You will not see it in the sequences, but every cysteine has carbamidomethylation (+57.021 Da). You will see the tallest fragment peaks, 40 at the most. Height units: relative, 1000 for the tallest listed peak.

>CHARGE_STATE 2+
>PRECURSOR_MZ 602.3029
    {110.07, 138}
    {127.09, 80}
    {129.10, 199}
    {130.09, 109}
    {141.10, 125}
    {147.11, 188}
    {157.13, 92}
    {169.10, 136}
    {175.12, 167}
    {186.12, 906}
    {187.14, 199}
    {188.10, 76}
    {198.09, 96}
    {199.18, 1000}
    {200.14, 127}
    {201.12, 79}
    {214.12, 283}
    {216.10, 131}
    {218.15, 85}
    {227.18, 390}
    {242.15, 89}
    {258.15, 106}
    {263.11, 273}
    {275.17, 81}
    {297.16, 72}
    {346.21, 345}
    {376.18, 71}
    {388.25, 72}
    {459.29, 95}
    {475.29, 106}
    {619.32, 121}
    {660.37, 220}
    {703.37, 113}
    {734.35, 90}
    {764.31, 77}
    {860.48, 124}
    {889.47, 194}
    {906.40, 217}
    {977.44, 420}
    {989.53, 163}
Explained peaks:
129.10 y1-H2O
130.09 y1-NH3
147.11 y1
199.18 a2
200.14 y2-H2O
201.12 y2-NH3
218.15 y2
227.18 b2
242.15 LAG internal
346.21 y4
459.29 y5
619.32 y6
734.35 y7
906.40 y9
977.44 y10
Candidates: {"ILAGDDCIGAAK": "very high"}
Molecular formula: C50H86N14O18S
Intensity explained: 46%
Cleavages seen: 8 of 11
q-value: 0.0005
Stretches of unproven order: G4-D5, G9-A10

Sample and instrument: Species listed for the study: Spodoptera frugiperda and Trichoplusia ni. Experimental condition: strain: Sf21; material: cells; extract: tryptic peptides, high pH reversed-phase prefractionated; method: MaxQuant Andromeda peak list, HCD FTMS. Protease for the digest: trypsin. The peak lists were processed by MaxQuant, which moves fragments of known charge to their 1+ m/z.